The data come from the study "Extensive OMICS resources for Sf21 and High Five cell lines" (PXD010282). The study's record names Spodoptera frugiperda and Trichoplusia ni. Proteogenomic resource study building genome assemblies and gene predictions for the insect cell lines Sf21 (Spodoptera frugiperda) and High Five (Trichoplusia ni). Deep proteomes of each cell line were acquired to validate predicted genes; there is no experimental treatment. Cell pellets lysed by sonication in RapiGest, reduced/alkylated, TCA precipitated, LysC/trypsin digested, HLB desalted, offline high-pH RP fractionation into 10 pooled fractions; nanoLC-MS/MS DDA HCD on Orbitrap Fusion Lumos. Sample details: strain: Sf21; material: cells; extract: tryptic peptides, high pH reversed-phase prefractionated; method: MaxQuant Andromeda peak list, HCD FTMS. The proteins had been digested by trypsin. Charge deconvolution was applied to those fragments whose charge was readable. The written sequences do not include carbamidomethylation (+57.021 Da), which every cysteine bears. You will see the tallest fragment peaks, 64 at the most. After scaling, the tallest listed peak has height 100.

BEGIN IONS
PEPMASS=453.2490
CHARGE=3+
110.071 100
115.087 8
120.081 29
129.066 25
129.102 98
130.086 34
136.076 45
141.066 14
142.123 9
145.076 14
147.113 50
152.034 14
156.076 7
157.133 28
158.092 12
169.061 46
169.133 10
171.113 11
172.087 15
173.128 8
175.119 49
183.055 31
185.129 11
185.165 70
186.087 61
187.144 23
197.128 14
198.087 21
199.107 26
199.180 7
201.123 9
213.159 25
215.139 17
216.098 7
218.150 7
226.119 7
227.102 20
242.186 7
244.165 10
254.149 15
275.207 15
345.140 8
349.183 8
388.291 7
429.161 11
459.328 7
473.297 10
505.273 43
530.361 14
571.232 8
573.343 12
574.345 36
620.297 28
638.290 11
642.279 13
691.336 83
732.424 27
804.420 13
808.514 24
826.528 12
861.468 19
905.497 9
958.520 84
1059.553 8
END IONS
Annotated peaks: 147.113 (y1 +K), 275.207 (y2 +K), 388.291 (y3 +L), 459.328 (y4 +A), 530.361 (y5 +A), 732.424 (y7 +SD), 861.468 (y8 +E), 958.520 (y9 +P), 186.087 (b2 +GQ), 129.102 (y1-H2O), 130.086 (y1-NH3), 169.061 (b2-NH3), 158.092 (a2), 345.140 (SDAA internal), 429.161 (PESD internal), 571.232 (PESDAA internal)
First choice: GQITPESDAALKK
Certainty: 99%
Modified residues: none
Precursor error: +0.2 ppm
Precursor neutral mass: 1356.725 Da